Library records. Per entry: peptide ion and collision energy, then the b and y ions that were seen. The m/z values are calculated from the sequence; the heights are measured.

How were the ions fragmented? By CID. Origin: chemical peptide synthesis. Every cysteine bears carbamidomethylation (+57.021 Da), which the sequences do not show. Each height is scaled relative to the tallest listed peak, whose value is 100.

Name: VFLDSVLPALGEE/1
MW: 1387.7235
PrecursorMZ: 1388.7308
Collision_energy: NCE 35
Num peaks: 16
447.209 2 y4
475.255 2 b4
562.287 1 b5
615.298 100 y6
661.356 5 b6
728.383 51 y7
774.440 17 b7
827.451 4 y8
871.492 2 b8
914.483 7 y9
942.529 24 b9
1029.510 4 y10
1055.614 48 b10
1112.635 12 b11
1142.594 7 y11
1241.678 32 b12

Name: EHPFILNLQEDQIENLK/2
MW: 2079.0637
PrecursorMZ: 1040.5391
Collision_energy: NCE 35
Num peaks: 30
374.240 5 y3
494.751 3 y8^2
503.282 8 y4
511.230 2 b4
616.366 6 y5
624.314 6 b5
728.886 2 y12^2
737.398 8 b6
744.425 14 y6
851.441 3 b7
859.452 12 y7
907.488 100 y15^2
910.944 2 b15^2
964.525 8 b8
967.486 9 b16^2
976.018 2 y16^2
988.495 15 y8
1092.584 4 b9
1116.553 22 y9
1221.626 3 b10
1229.637 17 y10
1336.653 5 b11
1343.680 37 y11
1456.764 34 y12
1464.712 2 b12
1569.848 10 y13
1577.796 3 b13
1706.838 2 b14
1716.917 2 y14
1813.969 19 y15

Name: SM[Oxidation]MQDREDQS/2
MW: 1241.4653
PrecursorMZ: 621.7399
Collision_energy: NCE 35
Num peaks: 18
234.108 4 y2
235.075 9 b2
349.135 2 y3
366.115 3 b3
478.178 4 y4
494.174 4 b4
504.706 3 y8^2
505.189 18 b8^2
569.219 100 b9^2
578.224 2 y9^2
609.201 3 b5
634.279 4 y5
749.306 10 y6
765.302 8 b6
877.365 9 y7
894.344 12 b7
1008.405 22 y8
1009.371 35 b8

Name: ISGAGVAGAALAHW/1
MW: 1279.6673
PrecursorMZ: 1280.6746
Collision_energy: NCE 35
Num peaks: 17
413.193 2 y3
526.277 4 y4
556.309 1 b7
597.314 9 y5
668.352 4 y6
684.367 2 b9
725.373 12 y7
755.405 10 b10
796.410 12 y8
868.489 9 b11
895.478 3 y9
939.526 14 b12
952.500 8 y10
1023.537 4 y11
1076.585 100 b13
1080.558 17 y12
1167.591 5 y13

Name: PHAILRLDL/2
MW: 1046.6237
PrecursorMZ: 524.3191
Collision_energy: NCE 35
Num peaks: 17
235.119 63 b2
306.156 7 b3
344.716 5 b6^2
360.213 1 y3
401.258 13 b7^2
419.240 11 b4
458.772 71 b8^2
475.793 80 y8^2
516.314 40 y4
532.324 2 b5
629.398 17 y5
688.425 3 b6
742.482 28 y6
801.509 2 b7
813.519 100 y7
916.536 2 b8
950.578 2 y8

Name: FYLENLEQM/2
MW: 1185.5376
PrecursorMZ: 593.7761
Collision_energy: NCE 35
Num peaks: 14
278.117 33 y2
311.139 31 b2
407.159 56 y3
424.223 40 b3
520.244 78 y4
553.266 91 b4
634.286 56 y5
667.309 47 b5
763.329 60 y6
780.393 100 b6
876.413 20 y7
909.435 96 b7
1037.494 98 b8
1039.476 13 y8

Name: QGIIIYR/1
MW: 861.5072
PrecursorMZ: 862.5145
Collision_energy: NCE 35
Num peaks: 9
299.171 100 b3
338.182 27 y2
412.255 78 b4
451.266 33 y3
525.340 40 b5
564.350 17 y4
677.434 31 y5
688.403 67 b6
734.456 21 y6

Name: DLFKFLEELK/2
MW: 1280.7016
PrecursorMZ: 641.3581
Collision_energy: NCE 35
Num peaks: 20
229.118 8 b2
260.197 24 y2
376.187 7 b3
382.721 4 b6^2
389.239 13 y3
453.768 11 y7^2
504.282 2 b4
511.763 1 b8^2
518.282 16 y4
527.303 33 y8^2
583.845 51 y9^2
631.366 24 y5
651.350 7 b5
764.434 9 b6
778.435 100 y6
893.477 14 b7
906.529 44 y7
1022.519 29 b8
1053.598 19 y8
1135.603 10 b9

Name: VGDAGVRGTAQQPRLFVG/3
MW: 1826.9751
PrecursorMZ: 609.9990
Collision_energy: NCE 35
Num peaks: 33
272.124 2 b3
343.161 3 b4
344.711 2 y6^2
400.183 2 b5
407.214 1 b9^2
442.733 2 b10^2
472.769 2 y8^2
499.251 3 b6
506.762 5 b11^2
508.288 2 y9^2
558.812 5 y10^2
570.791 23 b12^2
587.322 4 y11^2
591.361 3 y5
655.352 2 b7
665.373 5 y12^2
688.414 19 y6
697.368 3 b14^2
712.374 2 b8
714.907 4 y13^2
743.418 21 y14^2
753.910 9 b15^2
778.936 9 y15^2
813.421 3 b9
816.473 5 y7
827.445 100 b16^2
836.450 15 y16^2
864.961 12 y17^2
876.979 17 b17^2
884.458 2 b10
944.531 1 y8
1012.517 1 b11
1015.568 1 y9

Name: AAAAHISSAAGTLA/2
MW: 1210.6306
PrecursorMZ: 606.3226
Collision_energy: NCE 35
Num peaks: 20
203.139 10 y2
361.208 8 y4
422.215 2 b5
432.245 10 y5
454.733 2 b11^2
499.767 5 y11^2
503.282 8 y6
505.257 48 b12^2
535.299 15 b6
561.799 100 b13^2
570.804 20 y13^2
590.314 8 y7
622.331 5 b7
677.346 5 y8
709.363 5 b8
780.400 20 b9
851.437 27 b10
908.458 8 b11
998.527 5 y11
1009.506 40 b12

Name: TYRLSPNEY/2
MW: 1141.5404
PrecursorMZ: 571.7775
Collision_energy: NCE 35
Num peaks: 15
182.081 7 y1
265.118 2 b2
311.124 3 y2
416.719 3 b7^2
421.219 11 b3
425.167 3 y3
481.241 100 b8^2
522.219 45 y4
534.303 14 b4
609.251 10 y5
621.336 57 b5
722.336 7 y6
832.431 12 b7
878.437 5 y7
961.474 26 b8

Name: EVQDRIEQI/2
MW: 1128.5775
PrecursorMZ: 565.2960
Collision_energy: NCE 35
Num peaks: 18
229.118 4 b2
260.160 17 y2
357.177 3 b3
371.198 10 b6^2
389.203 11 y3
435.719 9 b7^2
451.241 14 y7^2
472.204 3 b4
499.749 100 b8^2
500.775 30 y8^2
502.287 11 y4
628.305 7 b5
658.388 4 y5
741.389 19 b6
773.415 11 y6
870.432 42 b7
901.474 12 y7
998.490 12 b8